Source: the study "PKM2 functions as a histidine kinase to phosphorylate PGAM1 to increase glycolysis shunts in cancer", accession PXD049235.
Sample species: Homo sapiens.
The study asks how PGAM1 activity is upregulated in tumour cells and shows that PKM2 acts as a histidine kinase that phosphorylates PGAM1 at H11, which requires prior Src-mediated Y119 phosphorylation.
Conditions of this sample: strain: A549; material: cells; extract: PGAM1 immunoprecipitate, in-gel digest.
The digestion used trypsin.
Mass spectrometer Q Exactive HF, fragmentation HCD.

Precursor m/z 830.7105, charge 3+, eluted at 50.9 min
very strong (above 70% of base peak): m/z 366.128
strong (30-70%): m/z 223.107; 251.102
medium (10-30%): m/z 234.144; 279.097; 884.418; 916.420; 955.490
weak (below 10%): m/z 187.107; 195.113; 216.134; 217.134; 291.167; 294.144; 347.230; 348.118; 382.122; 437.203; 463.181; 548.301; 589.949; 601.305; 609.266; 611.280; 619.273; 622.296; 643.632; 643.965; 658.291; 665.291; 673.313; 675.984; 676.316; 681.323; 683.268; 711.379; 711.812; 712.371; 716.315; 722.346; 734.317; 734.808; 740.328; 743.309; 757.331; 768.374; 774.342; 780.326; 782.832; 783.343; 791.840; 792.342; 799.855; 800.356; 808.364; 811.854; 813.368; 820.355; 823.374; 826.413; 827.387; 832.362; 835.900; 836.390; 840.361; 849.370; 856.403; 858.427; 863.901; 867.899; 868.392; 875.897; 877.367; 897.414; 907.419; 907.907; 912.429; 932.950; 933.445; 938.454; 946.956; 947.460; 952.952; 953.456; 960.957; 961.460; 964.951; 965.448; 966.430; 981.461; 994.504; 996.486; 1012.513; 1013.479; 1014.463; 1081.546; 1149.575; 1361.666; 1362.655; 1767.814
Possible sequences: {"SYDVPPPPM[Oxidation]EPDH[Carbamidomethyl]PFYSNISK": "likely"}
Neutral mass: 2489.110 Da
Assigned peaks:
195.113 → PP internal
216.134 → y2-H2O
223.107 → a2
234.144 → y2
251.102 → b2
279.097 → YD internal
347.230 → y3
348.118 → b3-H2O
366.128 → b3
548.301 → y5
609.266 → PFYSN internal
681.323 → y11++
683.268 → PPM[Oxidation]EPD internal
711.379 → y6
835.900 → y14-CH4SO++
858.427 → y7
867.899 → y14++
884.418 → y15-CH4SO++
907.419 → y15-H2O++
907.907 → y15-NH3++
916.420 → y15++
932.950 → y16-CH4SO++
933.445 → y16-CH4SO++ isotope
938.454 → y8-NH3
955.490 → y8
964.951 → y16++
965.448 → y16++ isotope
1013.479 → y17++
1149.575 → y9
1361.666 → y11